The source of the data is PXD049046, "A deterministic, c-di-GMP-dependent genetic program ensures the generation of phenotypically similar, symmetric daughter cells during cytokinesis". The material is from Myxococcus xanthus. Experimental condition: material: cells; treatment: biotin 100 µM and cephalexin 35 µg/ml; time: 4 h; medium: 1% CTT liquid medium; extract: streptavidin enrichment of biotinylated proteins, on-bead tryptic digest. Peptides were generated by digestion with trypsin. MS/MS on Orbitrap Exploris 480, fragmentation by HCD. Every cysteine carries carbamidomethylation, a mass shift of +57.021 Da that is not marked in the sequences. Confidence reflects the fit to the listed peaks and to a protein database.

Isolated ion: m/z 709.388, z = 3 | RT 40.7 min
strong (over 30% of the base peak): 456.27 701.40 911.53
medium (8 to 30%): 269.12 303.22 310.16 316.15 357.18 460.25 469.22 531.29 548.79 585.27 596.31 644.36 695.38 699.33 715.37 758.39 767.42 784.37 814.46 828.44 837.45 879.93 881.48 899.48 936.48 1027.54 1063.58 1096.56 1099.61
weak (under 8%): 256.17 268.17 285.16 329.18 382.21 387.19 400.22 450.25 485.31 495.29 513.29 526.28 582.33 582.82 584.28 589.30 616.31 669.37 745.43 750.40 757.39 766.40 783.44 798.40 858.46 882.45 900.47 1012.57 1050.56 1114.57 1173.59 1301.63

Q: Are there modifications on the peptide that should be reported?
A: Modifications to report: none.

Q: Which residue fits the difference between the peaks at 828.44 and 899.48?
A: A difference of 71.04 is observed; it matches alanine (A), residue mass 71.04.

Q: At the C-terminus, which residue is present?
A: The residue is arginine (R).

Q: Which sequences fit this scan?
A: AAGSLLSDLAQSTPLGLAGVER [0.99]

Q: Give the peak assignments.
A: [(268.17, "internal PLG"), (269.12, "b4-H2O"), (316.15, "internal LSD"), (329.18, "internal AGSL"), (357.18, "internal AGVE"), (382.21, "b5-H2O"), (387.19, "internal SDLA"), (400.22, "b5"), (456.27, "y9^2+"), (460.25, "y4"), (485.31, "a6"), (495.29, "b6-H2O"), (513.29, "b6"), (531.29, "y5"), (582.33, "b7-H2O"), (644.36, "y6"), (701.40, "y7"), (715.37, "b8"), (828.44, "b9"), (881.48, "b10-H2O"), (899.48, "b10"), (911.53, "y9"), (1012.57, "y10"), (1027.54, "b11"), (1096.56, "b12-H2O"), (1099.61, "y11"), (1114.57, "b12")]

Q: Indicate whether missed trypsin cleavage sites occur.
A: Missed sites: 0.